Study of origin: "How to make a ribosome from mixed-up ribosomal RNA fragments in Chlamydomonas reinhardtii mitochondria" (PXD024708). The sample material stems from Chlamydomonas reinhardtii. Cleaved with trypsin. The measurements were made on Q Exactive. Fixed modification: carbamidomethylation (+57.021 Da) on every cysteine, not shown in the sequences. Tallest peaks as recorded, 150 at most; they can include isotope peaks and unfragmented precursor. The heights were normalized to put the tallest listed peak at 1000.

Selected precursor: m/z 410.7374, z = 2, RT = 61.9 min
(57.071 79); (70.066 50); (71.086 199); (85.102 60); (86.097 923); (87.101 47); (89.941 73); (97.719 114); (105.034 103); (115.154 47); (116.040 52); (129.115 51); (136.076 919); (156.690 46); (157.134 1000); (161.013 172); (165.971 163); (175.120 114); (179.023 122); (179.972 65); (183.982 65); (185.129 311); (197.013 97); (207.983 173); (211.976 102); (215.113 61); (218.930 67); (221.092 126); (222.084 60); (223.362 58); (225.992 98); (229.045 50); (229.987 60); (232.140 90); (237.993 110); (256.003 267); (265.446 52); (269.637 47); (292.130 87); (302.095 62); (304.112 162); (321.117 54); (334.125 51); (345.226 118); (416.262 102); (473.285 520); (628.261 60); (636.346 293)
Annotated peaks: y1+ +R at 175.12, y2+ +G at 232.14, y3+ +I at 345.23, y4+ +A at 416.26, y5+ +G at 473.29, y6+ +Y at 636.35, b2+ +AL at 185.13, y2-NH3+ at 215.11, a2+ at 157.13, int YG at 221.09, int YGA at 292.13, imm. L/I at 86.10, imm. R at 129.12, imm. Y at 136.08, imm. L/I isotope at 87.10
Peptide: ALYGAIGR [very high]
Error: -0.0 ppm | Explained intensity: 61% | From protein: Uncharacterized protein (CHLRE_03g193550v5, A8IWI1) | Protein positions: 179-186 | Precursor neutral mass: 819.460 Da